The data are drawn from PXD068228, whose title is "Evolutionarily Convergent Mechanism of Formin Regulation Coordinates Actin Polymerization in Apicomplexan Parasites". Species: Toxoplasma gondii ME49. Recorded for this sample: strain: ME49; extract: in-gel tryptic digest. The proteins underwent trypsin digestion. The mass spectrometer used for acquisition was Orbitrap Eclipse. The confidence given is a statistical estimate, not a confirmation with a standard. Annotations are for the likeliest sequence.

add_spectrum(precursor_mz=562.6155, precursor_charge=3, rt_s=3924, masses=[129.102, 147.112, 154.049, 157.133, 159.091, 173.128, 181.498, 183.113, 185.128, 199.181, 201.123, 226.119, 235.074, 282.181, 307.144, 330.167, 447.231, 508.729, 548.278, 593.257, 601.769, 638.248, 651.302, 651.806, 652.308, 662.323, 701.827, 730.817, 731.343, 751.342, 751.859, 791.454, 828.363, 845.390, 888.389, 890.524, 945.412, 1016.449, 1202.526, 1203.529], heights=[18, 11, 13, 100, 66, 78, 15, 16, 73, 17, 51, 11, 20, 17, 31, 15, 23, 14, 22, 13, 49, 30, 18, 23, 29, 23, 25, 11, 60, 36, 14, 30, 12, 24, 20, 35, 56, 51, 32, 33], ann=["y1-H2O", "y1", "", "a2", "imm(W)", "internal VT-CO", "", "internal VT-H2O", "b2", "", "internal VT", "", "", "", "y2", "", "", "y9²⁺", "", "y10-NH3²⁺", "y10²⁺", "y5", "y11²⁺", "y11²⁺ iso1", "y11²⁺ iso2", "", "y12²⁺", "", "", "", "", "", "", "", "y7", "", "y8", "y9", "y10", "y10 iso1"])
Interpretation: ALVTVWAGHLSDEC[+57.0215]K - 99%
Modified residues: carbamidomethylation on C14; Elemental formula: C74H116N20O23S; Precursor error: +0.2 ppm; Intensity explained: 68%; Source protein: Ribosomal protein RPL3 (RPL3, A0A125YQV2); Organism: Toxoplasma gondii; Observed mass: 1684.825 Da